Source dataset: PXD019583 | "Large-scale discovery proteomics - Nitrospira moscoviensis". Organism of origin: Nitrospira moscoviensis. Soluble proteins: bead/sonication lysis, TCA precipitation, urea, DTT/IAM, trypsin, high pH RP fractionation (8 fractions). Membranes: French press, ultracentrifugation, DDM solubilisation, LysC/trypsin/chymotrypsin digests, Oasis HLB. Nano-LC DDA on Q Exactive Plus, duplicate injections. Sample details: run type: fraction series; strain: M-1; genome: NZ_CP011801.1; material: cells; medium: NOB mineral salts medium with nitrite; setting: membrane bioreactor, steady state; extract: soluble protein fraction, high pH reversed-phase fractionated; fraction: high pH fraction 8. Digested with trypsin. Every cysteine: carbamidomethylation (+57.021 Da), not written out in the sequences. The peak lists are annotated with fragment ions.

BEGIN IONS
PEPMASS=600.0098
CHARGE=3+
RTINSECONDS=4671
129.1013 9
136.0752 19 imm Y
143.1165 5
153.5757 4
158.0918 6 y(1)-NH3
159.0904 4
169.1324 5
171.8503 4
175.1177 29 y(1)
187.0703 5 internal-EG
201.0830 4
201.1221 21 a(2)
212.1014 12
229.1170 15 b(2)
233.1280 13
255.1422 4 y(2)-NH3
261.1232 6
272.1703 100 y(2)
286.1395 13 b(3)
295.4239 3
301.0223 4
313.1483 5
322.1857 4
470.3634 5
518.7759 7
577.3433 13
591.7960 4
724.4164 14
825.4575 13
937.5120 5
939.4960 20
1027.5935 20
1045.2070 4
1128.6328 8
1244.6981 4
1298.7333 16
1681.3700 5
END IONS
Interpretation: VEGLTPGLYVLIRDPR
Conf.: 90%
PTMs: none
Precursor mass error: -4.1 ppm
Intensity explained: 49%
Cleavages seen: 4 of 15
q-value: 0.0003
Neutral mass: 1797.008 Da
Order not fixed by the main ion series: V1-E2, L4-D14